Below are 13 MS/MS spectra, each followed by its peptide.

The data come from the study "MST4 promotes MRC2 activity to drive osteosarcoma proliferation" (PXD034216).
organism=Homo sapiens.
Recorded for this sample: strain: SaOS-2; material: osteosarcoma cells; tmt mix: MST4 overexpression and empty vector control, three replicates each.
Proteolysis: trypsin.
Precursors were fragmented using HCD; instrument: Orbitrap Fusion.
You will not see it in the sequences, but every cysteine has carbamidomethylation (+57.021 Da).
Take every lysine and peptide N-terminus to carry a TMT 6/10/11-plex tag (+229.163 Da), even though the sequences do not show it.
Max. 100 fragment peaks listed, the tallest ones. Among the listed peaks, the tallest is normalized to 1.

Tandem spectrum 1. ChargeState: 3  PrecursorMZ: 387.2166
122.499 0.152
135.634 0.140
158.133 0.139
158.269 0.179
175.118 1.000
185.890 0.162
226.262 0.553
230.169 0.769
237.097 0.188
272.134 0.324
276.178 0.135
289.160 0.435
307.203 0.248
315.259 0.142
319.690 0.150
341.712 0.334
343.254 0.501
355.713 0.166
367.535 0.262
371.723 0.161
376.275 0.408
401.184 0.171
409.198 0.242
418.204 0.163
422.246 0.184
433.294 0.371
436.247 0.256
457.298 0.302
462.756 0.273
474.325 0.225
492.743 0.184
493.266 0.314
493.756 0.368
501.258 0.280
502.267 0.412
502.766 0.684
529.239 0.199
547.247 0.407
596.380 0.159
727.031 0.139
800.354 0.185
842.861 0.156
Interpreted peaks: 175.118 [y1 +R] | 289.160 [y2 +N] | 418.204 [y3 +E] | 547.247 [y4 +E] | 409.198 [y6(2+) +NR] | 343.254 [b1 +L] | 457.298 [b2 +N] | 307.203 [b3(2+) +R] | 371.723 [b4(2+) +E] | 436.247 [b5(2+) +E] | 493.266 [b6(2+) +N] | 272.134 [y2-17] | 529.239 [y4-18] | 800.354 [y6-17] | 596.380 [b3-17] | 315.259 [a1] | 230.169 [tag ion]
Candidates:
1. LNREENR | high
Modifications: only the fixed ones | Cleavages seen: 6 of 6

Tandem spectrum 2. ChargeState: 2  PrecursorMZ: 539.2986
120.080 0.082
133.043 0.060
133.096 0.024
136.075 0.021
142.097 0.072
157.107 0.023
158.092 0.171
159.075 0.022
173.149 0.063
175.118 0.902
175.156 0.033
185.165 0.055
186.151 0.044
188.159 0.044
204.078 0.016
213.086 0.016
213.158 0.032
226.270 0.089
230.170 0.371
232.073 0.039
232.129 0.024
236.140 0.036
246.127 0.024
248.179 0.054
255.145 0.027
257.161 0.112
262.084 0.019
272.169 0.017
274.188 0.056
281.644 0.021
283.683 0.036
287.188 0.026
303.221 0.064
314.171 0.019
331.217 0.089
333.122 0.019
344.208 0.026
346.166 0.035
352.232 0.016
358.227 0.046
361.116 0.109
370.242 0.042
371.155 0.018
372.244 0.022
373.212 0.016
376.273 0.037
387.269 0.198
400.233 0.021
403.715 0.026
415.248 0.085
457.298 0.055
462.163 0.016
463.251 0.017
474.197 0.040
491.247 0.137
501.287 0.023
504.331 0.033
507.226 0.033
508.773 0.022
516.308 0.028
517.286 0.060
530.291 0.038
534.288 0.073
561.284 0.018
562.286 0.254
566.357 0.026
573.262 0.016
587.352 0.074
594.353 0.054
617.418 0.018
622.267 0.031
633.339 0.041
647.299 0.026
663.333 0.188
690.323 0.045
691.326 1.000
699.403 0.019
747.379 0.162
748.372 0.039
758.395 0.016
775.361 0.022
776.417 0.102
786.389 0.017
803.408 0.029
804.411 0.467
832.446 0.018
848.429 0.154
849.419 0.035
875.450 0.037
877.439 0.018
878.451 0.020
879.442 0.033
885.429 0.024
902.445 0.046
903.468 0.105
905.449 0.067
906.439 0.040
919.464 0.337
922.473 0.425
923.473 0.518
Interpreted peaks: 175.118 [y1 +R] | 274.188 [y2 +V] | 387.269 [y3 +L] | 516.308 [y4 +E] | 587.352 [y5 +A] | 747.379 [y6 +C] | 331.217 [b1 +T] | 491.247 [b2 +C] | 562.286 [b3 +A] | 691.326 [b4 +E] | 804.411 [b5 +L] | 903.468 [b6 +V] | 157.107 [y1-18] | 158.092 [y1-17] | 257.161 [y2-17] | 370.242 [y3-17] | 786.389 [b5-18] | 303.221 [a1] | 463.251 [a2] | 534.288 [a3] | 663.333 [a4] | 776.417 [a5] | 530.291 [prec-18(2+)] | 185.165 [internal LV-28] | 204.078 [internal CA-28] | 213.158 [internal LV] | 232.073 [internal CA] | 314.171 [internal AEL] | 361.116 [internal CAE] | 133.043 [imm C(cam)] | 230.170 [tag ion]
Candidates:
1. TCAELVR | high
Modifications: only the fixed ones | Cleavages seen: 6 of 6

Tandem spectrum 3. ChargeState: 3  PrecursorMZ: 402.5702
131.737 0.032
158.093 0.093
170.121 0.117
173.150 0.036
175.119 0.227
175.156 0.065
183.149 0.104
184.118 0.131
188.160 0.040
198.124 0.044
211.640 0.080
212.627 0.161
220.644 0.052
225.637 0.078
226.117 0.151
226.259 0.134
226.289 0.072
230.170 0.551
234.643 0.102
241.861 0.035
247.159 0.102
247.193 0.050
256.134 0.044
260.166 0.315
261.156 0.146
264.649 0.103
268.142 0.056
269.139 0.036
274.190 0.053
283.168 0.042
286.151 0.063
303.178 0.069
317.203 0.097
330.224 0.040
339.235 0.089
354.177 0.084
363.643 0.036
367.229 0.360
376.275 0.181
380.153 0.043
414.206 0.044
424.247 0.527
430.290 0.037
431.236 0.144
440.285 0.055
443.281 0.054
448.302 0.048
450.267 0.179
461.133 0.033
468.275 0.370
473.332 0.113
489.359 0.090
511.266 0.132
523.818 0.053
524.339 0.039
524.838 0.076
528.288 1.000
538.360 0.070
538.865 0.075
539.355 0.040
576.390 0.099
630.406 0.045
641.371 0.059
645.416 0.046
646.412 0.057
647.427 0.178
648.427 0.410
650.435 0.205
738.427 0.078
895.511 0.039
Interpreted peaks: 175.119 [y1 +R] | 303.178 [y2 +Q] | 431.236 [y3 +Q] | 528.288 [y4 +P] | 264.649 [y4(2+)] | 641.371 [y5 +L] | 738.427 [y6 +P] | 367.229 [b1 +H] | 184.118 [b1(2+)] | 468.275 [b2 +T] | 234.643 [b2(2+)] | 283.168 [b3(2+) +P] | 158.093 [y1-17] | 286.151 [y2-17] | 414.206 [y3-17] | 511.266 [y4-17] | 256.134 [y4-17(2+)] | 450.267 [b2-18] | 225.637 [b2-18(2+)] | 339.235 [a1] | 440.285 [a2] | 354.177 [internal PQQ] | 230.170 [tag ion]
Candidates:
1. HTPLPQQR | high
Modifications: only the fixed ones | Cleavages seen: 7 of 7

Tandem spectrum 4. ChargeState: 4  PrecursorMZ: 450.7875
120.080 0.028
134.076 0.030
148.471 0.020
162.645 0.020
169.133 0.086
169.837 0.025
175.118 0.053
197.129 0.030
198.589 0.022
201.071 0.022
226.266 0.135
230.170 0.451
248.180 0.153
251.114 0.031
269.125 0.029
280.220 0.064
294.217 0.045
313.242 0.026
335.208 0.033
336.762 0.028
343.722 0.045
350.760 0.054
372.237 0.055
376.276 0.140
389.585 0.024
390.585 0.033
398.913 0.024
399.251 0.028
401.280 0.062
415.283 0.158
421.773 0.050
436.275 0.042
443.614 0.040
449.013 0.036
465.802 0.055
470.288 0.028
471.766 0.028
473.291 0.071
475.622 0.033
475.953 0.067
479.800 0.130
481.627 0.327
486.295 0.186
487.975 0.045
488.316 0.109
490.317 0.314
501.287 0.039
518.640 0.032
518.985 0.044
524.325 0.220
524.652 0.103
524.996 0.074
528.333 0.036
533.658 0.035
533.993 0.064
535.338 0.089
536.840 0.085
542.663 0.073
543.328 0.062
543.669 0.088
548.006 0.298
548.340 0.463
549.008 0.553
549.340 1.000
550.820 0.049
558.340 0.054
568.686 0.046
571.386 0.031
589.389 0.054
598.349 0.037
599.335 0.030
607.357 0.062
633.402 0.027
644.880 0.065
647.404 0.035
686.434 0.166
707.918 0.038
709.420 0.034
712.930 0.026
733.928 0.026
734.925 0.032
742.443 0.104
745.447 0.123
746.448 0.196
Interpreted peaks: 376.276 [y1 +K] | 490.317 [y2 +N] | 589.389 [y3 +V] | 686.434 [y4 +P] | 343.722 [y4(2+)] | 421.773 [y5(2+) +R] | 486.295 [y6(2+) +E] | 550.820 [y7(2+) +E] | 607.357 [y8(2+) +L] | 294.217 [b1(2+) +K] | 350.760 [b2(2+) +L] | 415.283 [b3(2+) +E] | 479.800 [b4(2+) +E] | 372.237 [b5(3+) +R] | 712.930 [b8(2+) +PVN] | 475.622 [b8(3+)] | 473.291 [y2-17] | 335.208 [y4-17(2+)] | 598.349 [y8-18(2+)] | 549.340 [b5-17(2+)] | 647.404 [b7-17(2+)] | 230.170 [tag ion]
Candidates:
1. KLEERPVNK | high
Modifications: only the fixed ones | Cleavages seen: 8 of 8

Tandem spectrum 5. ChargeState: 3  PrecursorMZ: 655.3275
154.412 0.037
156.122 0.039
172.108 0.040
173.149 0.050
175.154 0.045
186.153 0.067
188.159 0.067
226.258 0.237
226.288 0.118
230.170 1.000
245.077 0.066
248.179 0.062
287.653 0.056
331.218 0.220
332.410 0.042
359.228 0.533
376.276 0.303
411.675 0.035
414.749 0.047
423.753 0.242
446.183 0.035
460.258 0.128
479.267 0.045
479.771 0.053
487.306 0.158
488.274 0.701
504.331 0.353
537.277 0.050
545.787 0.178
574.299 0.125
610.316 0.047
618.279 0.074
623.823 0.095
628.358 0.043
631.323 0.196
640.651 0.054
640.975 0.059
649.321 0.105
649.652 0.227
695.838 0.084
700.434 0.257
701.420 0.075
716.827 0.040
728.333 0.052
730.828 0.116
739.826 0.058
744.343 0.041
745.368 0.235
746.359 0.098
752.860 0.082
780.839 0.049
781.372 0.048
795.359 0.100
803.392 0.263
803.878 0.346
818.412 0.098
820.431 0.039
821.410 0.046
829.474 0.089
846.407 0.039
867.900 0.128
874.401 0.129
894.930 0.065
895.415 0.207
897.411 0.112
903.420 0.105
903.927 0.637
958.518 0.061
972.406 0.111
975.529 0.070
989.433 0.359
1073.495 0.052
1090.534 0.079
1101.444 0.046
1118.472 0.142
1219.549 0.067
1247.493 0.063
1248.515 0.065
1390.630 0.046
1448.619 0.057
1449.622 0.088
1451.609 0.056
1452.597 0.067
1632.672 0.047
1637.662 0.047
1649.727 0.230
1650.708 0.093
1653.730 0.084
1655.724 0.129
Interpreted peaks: 376.276 [y1 +K] | 504.331 [y2 +Q] | 359.228 [y4(2+) +GR] | 423.753 [y5(2+) +E] | 975.529 [y6 +E] | 488.274 [y6(2+)] | 545.787 [y7(2+) +D] | 610.316 [y8(2+) +E] | 695.838 [y10(2+) +GN] | 752.860 [y11(2+) +N] | 803.392 [y12(2+) +T] | 460.258 [b2 +ET] | 574.299 [b3 +N] | 631.323 [b4 +G] | 745.368 [b5 +N] | 874.401 [b6 +E] | 989.433 [b7 +D] | 1118.472 [b8 +E] | 730.828 [b11(2+) +EGR] | 487.306 [y2-17] | 700.434 [y4-17] | 829.474 [y5-17] | 414.749 [y5-18(2+)] | 958.518 [y6-17] | 479.267 [y6-18(2+)] | 537.277 [y7-17(2+)] | 744.343 [y11-17(2+)] | 728.333 [b5-17] | 972.406 [b7-17] | 1101.444 [b8-17] | 331.218 [a1] | 846.407 [a6] | 649.321 [prec-18(3+)] | 649.652 [prec-17(3+)] | 245.077 [internal ED] | 230.170 [tag ion] | 479.771 [y6-18(2+) iso1]
Candidates:
1. ETNGNEDEEGRQK | high
Modifications: only the fixed ones | Cleavages seen: 11 of 12

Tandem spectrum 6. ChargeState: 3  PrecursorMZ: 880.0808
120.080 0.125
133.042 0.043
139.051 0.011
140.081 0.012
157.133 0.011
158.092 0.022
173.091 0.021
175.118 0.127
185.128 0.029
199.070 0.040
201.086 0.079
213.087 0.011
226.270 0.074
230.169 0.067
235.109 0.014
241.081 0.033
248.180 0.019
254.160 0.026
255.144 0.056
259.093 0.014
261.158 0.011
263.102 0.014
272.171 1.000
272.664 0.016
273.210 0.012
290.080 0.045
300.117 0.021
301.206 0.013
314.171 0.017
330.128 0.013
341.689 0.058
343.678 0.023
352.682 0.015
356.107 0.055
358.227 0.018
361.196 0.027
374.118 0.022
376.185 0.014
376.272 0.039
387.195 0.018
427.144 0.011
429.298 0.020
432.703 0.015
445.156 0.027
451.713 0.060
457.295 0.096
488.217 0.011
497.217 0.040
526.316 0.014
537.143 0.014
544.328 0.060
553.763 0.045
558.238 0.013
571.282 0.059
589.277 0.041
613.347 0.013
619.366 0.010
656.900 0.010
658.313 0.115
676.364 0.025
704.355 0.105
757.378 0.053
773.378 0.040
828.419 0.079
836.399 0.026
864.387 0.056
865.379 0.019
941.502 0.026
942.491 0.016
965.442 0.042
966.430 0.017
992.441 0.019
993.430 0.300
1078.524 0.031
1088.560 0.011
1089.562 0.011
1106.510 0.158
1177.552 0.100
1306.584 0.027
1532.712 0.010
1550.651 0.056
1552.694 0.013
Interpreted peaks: 175.118 [y1 +R] | 272.171 [y2 +P] | 387.195 [y3 +D] | 571.282 [y5 +PS] | 658.313 [y6 +S] | 757.378 [y7 +V] | 828.419 [y8 +A] | 941.502 [y9 +L] | 1088.560 [y10 +F] | 1532.712 [y14] | 301.206 [b1 +A] | 358.227 [b2 +G] | 457.295 [b3 +V] | 544.328 [b4 +S] | 704.355 [b5 +C] | 864.387 [b6 +C] | 993.430 [b7 +E] | 1106.510 [b8 +L] | 1177.552 [b9 +A] | 1306.584 [b10 +E] | 1550.651 [b12 +ED] | 158.092 [y1-17] | 254.160 [y2-18] | 255.144 [y2-17] | 526.316 [b4-18] | 273.210 [a1] | 429.298 [a3] | 676.364 [a5] | 1078.524 [a8] | 157.133 [internal LA-28] | 173.091 [internal AE-28] | 185.128 [internal LA] | 201.086 [internal AE] | 213.087 [internal DP] | 235.109 [internal DF-28] | 241.081 [internal EE-18] | 259.093 [internal EE] | 261.158 [internal FL] | 263.102 [internal DF] | 290.080 [internal CE] | 300.117 [internal PSD] | 314.171 [internal ELA] | 330.128 [internal AEE] | 356.107 [internal EED-18] | 374.118 [internal EED] | 376.185 [internal DFL] | 445.156 [internal AEED] | 537.143 [internal SCCE] | 120.080 [imm F] | 133.042 [imm C(cam)] | 230.169 [tag ion] | 1089.562 [y10 iso1]
Candidates:
1. AGVSCCELAEEDFLAVSPSDPR | high
Modifications: only the fixed ones | Cleavages seen: 19 of 21

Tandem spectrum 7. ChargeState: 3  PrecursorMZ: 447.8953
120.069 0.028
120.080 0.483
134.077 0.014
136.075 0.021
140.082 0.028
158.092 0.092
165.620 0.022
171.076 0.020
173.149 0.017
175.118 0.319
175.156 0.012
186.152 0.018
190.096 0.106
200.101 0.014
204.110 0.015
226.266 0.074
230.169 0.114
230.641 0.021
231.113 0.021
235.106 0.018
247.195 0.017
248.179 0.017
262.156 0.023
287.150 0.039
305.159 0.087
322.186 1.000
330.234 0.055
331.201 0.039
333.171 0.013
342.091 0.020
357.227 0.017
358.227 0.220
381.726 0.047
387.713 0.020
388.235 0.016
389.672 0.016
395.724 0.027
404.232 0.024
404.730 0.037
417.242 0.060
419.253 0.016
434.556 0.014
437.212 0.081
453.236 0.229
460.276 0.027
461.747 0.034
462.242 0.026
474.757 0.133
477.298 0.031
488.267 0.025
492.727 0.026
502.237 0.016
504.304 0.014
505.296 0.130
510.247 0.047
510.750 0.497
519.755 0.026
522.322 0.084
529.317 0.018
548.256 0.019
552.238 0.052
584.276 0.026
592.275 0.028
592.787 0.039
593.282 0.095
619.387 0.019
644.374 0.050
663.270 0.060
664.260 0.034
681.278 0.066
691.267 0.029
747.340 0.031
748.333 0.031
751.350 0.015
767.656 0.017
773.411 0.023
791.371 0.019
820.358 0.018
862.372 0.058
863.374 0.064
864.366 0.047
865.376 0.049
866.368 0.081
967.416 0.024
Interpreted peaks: 175.118 [y1 +R] | 322.186 [y2 +F] | 437.212 [y3 +D] | 552.238 [y4 +D] | 681.278 [y5 +E] | 492.727 [y7(2+) +FR] | 358.227 [b1 +Q] | 505.296 [b2 +F] | 331.201 [b3(2+) +R] | 395.724 [b4(2+) +E] | 453.236 [b5(2+) +D] | 510.750 [b6(2+) +D] | 584.276 [b7(2+) +F] | 158.092 [y1-17] | 305.159 [y2-17] | 663.270 [y5-18] | 664.260 [y5-17] | 820.358 [y6-17] | 967.416 [y7-17] | 488.267 [b2-17] | 644.374 [b3-17] | 773.411 [b4-17] | 502.237 [b6-17(2+)] | 330.234 [a1] | 477.298 [a2] | 120.080 [imm F] | 230.169 [tag ion]
Candidates:
1. QFREDDFR | high
Modifications: only the fixed ones | Cleavages seen: 7 of 7

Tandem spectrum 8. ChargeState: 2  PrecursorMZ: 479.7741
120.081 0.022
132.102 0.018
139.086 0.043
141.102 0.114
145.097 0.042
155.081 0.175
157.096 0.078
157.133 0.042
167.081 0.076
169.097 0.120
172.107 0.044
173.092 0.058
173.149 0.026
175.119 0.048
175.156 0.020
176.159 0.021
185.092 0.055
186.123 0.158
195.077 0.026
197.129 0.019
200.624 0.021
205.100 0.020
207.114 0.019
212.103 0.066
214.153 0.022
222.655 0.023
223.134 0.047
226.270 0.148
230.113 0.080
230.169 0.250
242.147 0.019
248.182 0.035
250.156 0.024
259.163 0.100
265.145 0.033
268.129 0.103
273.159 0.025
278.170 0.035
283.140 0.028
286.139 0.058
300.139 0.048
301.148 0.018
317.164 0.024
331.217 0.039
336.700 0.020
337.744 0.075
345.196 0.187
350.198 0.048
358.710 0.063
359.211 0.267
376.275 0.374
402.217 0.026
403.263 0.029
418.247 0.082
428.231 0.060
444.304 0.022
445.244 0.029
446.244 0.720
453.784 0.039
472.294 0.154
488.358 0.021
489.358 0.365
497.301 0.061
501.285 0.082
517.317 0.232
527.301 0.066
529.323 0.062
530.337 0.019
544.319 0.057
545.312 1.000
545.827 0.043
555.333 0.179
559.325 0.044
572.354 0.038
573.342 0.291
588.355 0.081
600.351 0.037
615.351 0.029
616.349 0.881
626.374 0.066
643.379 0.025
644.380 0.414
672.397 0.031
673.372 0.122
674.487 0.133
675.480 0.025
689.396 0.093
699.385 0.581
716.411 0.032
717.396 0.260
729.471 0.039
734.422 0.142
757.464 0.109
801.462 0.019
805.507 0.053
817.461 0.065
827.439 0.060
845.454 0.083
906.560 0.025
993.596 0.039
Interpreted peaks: 230.113 [y2 +NP] | 301.148 [y3 +A] | 345.196 [b1 +D] | 446.244 [b2 +T] | 559.325 [b3 +I] | 212.103 [y2-18] | 283.140 [y3-18] | 428.231 [b2-18] | 418.247 [a2] | 230.169 [tag ion]
Candidates:
1. DTIVANP | fairly high
Modifications: only the fixed ones | Cleavages seen: 5 of 6

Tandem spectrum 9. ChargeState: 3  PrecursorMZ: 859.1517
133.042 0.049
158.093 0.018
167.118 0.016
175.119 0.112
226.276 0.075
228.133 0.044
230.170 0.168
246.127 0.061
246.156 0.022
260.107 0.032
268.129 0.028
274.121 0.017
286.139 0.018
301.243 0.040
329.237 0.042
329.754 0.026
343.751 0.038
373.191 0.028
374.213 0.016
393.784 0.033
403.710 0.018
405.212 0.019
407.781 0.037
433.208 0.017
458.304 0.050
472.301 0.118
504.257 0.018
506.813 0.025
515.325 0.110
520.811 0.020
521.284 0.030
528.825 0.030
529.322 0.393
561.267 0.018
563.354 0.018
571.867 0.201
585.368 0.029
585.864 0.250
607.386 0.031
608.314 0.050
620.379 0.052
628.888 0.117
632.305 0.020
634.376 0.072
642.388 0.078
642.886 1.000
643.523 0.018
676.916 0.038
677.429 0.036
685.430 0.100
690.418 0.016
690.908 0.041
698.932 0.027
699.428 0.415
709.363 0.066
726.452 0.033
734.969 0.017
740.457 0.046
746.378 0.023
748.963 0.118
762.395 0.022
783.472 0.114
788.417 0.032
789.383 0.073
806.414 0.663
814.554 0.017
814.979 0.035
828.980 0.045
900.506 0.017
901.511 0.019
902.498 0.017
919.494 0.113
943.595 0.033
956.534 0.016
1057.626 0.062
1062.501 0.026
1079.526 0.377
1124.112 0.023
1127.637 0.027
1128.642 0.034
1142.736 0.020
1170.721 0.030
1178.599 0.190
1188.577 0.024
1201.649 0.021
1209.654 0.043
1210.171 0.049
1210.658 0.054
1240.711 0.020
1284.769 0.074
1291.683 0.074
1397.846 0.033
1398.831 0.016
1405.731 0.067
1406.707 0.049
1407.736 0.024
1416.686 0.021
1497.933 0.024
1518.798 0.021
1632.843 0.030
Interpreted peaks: 175.119 [y1 +R] | 246.156 [y2 +A] | 374.213 [y3 +Q] | 521.284 [y4 +F] | 608.314 [y5 +S] | 709.363 [y6 +T] | 806.414 [y7 +P] | 403.710 [y7(2+)] | 919.494 [y8 +I] | 1079.526 [y9 +C] | 1178.599 [y10 +V] | 1291.683 [y11 +L] | 1405.731 [y12 +N] | 1518.798 [y13 +L] | 1632.843 [y14 +N] | 1124.112 [y17(2+) +KQE] | 329.237 [b1 +V] | 343.751 [b2(2+) +K] | 814.554 [b3 +Q] | 407.781 [b3(2+)] | 943.595 [b4 +E] | 472.301 [b4(2+)] | 529.322 [b5(2+) +N] | 1170.721 [b6 +L] | 585.864 [b6(2+)] | 1284.769 [b7 +N] | 642.886 [b7(2+)] | 1397.846 [b8 +L] | 699.428 [b8(2+)] | 748.963 [b9(2+) +V] | 828.980 [b10(2+) +C] | 158.093 [y1-17] | 504.257 [y4-17] | 789.383 [y7-17] | 1062.501 [y9-17] | 520.811 [b5-17(2+)] | 634.376 [b7-17(2+)] | 690.418 [b8-18(2+)] | 690.908 [b8-17(2+)] | 301.243 [a1] | 228.133 [internal NL] | 246.127 [internal CI-28] | 260.107 [internal VC] | 268.129 [internal PTS-18] | 274.121 [internal CI] | 286.139 [internal PTS] | 373.191 [internal LVC] | 433.208 [internal PTSF] | 561.267 [internal PTSFQ] | 632.305 [internal PTSFQA] | 133.042 [imm C(cam)] | 230.170 [tag ion]
Candidates:
1. VKQENLNLVCIPTSFQAR | high
Modifications: only the fixed ones | Cleavages seen: 17 of 17

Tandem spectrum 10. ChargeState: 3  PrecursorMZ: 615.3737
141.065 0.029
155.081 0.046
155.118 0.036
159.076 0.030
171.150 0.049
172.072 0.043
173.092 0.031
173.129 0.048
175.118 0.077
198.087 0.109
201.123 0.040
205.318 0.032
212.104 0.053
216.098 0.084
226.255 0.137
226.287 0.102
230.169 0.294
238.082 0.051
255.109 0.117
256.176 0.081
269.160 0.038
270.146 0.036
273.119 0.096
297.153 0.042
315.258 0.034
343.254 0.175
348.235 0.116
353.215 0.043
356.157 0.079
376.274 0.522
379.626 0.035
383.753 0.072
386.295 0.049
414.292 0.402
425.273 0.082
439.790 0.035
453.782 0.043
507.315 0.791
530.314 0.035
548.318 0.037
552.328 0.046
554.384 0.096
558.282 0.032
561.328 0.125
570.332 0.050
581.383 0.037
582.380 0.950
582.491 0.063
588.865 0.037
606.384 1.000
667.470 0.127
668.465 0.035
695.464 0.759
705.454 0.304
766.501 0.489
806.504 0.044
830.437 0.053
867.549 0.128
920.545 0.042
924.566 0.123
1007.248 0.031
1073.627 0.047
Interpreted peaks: 376.274 [y1 +K] | 507.315 [y2 +M] | 606.384 [y3 +V] | 705.454 [y4 +V] | 806.504 [y5 +T] | 920.545 [y6 +N] | 343.254 [b1 +L] | 414.292 [b2 +A] | 582.380 [b4 +PA] | 695.464 [b5 +L] | 766.501 [b6 +A] | 867.549 [b7 +T] | 924.566 [b8 +G] | 315.258 [a1] | 386.295 [a2] | 554.384 [a4] | 667.470 [a5] | 141.065 [internal TG-18] | 155.081 [internal AT-18] | 159.076 [internal TG] | 172.072 [internal GN] | 173.092 [internal AT] | 173.129 [internal TV-28] | 198.087 [internal NT-18] | 201.123 [internal TV] | 216.098 [internal NT] | 255.109 [internal TGN-18] | 273.119 [internal TGN] | 353.215 [internal APAL] | 230.169 [tag ion]
Candidates:
1. LAPALATGNTVVMK | high
Modifications: only the fixed ones | Cleavages seen: 12 of 13

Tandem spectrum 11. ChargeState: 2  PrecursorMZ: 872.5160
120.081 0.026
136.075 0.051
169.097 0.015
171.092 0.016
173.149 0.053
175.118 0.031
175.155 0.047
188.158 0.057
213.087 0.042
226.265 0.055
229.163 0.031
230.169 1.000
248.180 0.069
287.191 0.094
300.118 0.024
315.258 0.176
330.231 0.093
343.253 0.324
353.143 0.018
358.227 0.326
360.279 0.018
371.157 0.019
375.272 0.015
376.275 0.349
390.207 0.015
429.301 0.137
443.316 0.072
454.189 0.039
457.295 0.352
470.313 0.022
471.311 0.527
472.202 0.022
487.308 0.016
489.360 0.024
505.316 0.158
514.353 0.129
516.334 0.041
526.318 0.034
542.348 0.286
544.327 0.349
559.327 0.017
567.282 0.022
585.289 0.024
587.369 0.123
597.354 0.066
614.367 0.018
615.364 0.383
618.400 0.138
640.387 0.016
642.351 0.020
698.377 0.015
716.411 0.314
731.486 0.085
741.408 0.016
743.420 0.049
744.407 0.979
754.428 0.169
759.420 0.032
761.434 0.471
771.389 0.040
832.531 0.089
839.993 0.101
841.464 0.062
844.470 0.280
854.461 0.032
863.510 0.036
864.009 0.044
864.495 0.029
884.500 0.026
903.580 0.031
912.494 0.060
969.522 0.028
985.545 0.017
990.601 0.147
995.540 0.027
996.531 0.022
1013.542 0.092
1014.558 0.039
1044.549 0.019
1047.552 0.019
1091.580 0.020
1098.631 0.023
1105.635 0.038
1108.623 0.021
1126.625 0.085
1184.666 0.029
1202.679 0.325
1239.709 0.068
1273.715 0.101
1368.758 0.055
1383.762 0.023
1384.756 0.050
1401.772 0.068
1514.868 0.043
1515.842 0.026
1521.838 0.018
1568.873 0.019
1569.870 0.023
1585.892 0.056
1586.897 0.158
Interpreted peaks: 376.275 [y1 +K] | 505.316 [y2 +E] | 618.400 [y3 +L] | 731.486 [y4 +L] | 832.531 [y5 +T] | 990.601 [y7 +SA] | 1105.635 [y8 +D] | 1202.679 [y9 +P] | 1273.715 [y10 +A] | 1401.772 [y11 +Q] | 343.253 [b1 +L] | 471.311 [b2 +Q] | 542.348 [b3 +A] | 754.428 [b5 +PD] | 841.464 [b6 +S] | 912.494 [b7 +A] | 1013.542 [b8 +T] | 1126.625 [b9 +L] | 1239.709 [b10 +L] | 1368.758 [b11 +E] | 487.308 [y2-18] | 1184.666 [y9-18] | 1383.762 [y11-18] | 1384.756 [y11-17] | 995.540 [b8-18] | 1108.623 [b9-18] | 315.258 [a1] | 443.316 [a2] | 514.353 [a3] | 884.500 [a7] | 985.545 [a8] | 1098.631 [a9] | 863.510 [prec-18(2+)] | 300.118 [internal PDS] | 371.157 [internal APDS] | 472.202 [internal PDSAT] | 585.289 [internal PDSATL] | 230.169 [tag ion] | 864.009 [prec-18(2+) iso1]
Candidates:
1. LQAPDSATLLEK | high
Modifications: only the fixed ones | Cleavages seen: 11 of 11

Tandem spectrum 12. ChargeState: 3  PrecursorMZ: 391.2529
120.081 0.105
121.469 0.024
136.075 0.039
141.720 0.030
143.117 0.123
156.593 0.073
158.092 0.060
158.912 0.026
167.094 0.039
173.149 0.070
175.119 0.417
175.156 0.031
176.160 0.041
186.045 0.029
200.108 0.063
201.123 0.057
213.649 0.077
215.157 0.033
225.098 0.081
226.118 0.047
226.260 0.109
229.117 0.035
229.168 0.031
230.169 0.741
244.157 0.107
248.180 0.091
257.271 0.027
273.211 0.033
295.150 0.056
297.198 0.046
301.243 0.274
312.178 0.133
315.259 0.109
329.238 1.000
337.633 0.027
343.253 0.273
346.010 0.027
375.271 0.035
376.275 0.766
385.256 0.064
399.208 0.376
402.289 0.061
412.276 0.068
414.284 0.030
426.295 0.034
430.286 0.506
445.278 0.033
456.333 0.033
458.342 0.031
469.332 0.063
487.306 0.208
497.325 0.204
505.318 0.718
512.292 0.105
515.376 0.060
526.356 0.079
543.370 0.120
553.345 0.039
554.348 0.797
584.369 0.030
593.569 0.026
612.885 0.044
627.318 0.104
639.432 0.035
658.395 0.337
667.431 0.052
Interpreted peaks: 376.275 [y1 +K] | 505.318 [y2 +E] | 329.238 [b1 +V] | 497.325 [b3 +PA] | 554.348 [b4 +G] | 667.431 [b5 +L] | 487.306 [y2-18] | 244.157 [y2-18(2+)] | 658.395 [y4-17] | 301.243 [a1] | 469.332 [a3] | 526.356 [a4] | 226.118 [internal PAG] | 230.169 [tag ion]
Candidates:
1. VPAGLEK | high
Modifications: only the fixed ones | Cleavages seen: 5 of 6

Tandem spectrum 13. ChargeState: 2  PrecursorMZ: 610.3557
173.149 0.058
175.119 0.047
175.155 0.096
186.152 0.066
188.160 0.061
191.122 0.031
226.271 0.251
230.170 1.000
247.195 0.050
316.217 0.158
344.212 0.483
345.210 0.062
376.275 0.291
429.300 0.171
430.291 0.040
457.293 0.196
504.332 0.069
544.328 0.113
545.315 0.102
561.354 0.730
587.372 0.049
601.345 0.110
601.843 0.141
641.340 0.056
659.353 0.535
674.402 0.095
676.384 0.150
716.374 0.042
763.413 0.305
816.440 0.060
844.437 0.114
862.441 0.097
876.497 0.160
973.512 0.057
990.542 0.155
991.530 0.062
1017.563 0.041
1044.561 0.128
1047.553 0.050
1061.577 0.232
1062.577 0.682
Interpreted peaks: 376.275 [y1 +K] | 504.332 [y2 +Q] | 561.354 [y3 +G] | 676.384 [y4 +D] | 763.413 [y5 +S] | 876.497 [y6 +L] | 344.212 [b1 +N] | 457.293 [b2 +L] | 544.328 [b3 +S] | 659.353 [b4 +D] | 716.374 [b5 +G] | 844.437 [b6 +Q] | 641.340 [b4-18] | 316.217 [a1] | 429.300 [a2] | 816.440 [a6] | 601.345 [prec-18(2+)] | 601.843 [prec-17(2+)] | 230.170 [tag ion]
Candidates:
1. NLSDGQK | high
Modifications: only the fixed ones | Cleavages seen: 6 of 6